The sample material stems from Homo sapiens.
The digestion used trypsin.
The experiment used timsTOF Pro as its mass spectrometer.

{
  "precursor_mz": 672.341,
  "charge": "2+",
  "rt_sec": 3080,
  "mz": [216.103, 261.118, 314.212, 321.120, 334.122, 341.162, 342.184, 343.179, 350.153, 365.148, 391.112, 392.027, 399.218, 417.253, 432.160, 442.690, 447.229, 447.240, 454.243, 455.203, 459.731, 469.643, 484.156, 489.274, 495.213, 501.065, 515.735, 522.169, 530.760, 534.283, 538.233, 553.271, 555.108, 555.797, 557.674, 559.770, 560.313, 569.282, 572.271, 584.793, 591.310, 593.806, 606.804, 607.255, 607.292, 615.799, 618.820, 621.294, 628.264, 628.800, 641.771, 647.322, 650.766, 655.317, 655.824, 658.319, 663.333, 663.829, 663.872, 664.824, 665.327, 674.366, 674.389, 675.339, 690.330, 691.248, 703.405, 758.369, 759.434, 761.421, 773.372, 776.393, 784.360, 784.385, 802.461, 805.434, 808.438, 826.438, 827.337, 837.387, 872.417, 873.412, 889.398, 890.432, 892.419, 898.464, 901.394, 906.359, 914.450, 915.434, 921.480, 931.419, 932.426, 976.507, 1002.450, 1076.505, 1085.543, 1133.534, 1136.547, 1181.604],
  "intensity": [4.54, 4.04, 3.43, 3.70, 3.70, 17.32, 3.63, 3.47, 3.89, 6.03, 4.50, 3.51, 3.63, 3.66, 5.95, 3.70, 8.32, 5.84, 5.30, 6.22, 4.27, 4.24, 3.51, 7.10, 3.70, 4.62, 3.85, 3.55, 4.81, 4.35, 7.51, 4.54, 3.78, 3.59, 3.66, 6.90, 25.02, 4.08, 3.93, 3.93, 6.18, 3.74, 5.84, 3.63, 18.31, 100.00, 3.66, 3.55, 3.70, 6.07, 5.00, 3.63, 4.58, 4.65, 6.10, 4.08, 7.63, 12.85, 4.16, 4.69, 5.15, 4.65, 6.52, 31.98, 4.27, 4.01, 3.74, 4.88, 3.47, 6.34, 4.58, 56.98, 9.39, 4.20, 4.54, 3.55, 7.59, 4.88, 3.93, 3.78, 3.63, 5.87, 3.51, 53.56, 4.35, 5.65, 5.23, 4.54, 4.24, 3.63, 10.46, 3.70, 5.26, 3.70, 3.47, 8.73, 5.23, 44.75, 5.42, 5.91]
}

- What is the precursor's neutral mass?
  Evaluating 2 × (m/z − 1.00728) gives 1342.667 Da.

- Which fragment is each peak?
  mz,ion
341.162,PGW internal
447.229,y4
454.243,b4
455.203,PGWN internal
560.313,y5
615.799,y11²⁺
658.319,y6-NH3
663.333,precursor-H2O²⁺
663.829,precursor-NH3²⁺
675.339,y6
758.369,y7-H2O
776.393,y7
784.360,b7
872.417,y8-H2O
873.412,y8-NH3
890.432,y8
1076.505,y9
1133.534,y10

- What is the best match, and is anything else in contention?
  LPGWNTDISNAR
Est. probability: 0.99
Could also be: none

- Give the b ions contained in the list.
  b4 and b7.

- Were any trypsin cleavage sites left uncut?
  Missed sites: 0.

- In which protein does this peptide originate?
  Adenylosuccinate synthetase isozyme 2 (ADSS2, P30520), residues 405 to 416.